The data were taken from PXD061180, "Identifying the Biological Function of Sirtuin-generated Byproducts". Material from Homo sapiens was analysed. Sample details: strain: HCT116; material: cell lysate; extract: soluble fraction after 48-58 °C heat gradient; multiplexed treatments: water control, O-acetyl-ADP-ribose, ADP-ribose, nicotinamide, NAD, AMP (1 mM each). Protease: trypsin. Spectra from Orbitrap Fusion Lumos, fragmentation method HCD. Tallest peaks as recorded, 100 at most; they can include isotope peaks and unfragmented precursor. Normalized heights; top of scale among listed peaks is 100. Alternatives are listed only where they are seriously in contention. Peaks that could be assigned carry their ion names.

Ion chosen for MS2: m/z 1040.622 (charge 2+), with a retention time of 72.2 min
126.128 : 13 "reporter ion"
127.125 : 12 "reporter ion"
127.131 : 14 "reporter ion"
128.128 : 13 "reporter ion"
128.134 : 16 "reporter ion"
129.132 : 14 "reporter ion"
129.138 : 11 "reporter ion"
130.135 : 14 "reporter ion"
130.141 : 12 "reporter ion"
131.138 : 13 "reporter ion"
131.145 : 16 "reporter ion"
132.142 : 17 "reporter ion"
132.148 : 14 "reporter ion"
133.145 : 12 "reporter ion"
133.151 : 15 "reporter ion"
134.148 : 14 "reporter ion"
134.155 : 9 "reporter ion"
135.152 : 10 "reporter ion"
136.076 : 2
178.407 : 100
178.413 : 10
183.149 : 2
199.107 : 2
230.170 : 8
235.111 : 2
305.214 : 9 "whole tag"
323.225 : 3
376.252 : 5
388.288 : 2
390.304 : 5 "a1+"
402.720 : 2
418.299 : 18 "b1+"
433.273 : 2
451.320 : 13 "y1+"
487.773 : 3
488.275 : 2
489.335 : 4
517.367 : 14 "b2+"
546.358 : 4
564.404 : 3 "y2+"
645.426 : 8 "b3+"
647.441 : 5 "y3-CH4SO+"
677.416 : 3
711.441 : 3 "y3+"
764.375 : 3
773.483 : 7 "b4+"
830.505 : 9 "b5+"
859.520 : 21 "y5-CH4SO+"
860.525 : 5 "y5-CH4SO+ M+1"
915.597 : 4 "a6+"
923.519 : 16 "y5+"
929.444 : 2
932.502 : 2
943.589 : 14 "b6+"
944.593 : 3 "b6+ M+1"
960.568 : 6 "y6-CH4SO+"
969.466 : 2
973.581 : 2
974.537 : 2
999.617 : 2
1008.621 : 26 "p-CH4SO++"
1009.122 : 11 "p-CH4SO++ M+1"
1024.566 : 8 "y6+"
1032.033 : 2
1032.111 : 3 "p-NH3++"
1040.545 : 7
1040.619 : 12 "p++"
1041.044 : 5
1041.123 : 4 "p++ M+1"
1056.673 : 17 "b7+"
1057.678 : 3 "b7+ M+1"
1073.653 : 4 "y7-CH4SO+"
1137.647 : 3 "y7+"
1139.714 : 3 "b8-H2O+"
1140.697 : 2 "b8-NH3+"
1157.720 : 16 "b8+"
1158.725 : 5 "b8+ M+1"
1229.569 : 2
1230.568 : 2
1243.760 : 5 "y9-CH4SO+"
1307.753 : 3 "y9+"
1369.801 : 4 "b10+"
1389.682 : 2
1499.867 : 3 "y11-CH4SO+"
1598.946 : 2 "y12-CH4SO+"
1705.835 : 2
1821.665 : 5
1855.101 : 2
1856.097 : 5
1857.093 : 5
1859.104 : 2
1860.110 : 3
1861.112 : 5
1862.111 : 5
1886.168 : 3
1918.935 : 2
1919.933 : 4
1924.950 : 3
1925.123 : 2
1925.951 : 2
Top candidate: [TMTpro]-LVQQGLLTPDM[Oxidation]LK[TMTpro]
Confidence: 99%
Modified residues: a TMTpro tag on the N-terminus, oxidation on M11 and a TMTpro tag on K13; Elemental formula: C81[13C]14H164N18[15N]4O26S; Monoisotopic mass: 2079.2259 Da; Backbone bonds with an ion: 11 of 12; Organism: Homo sapiens; Observed mass: 2079.229 Da; Order not fixed by the main ion series: P9-D10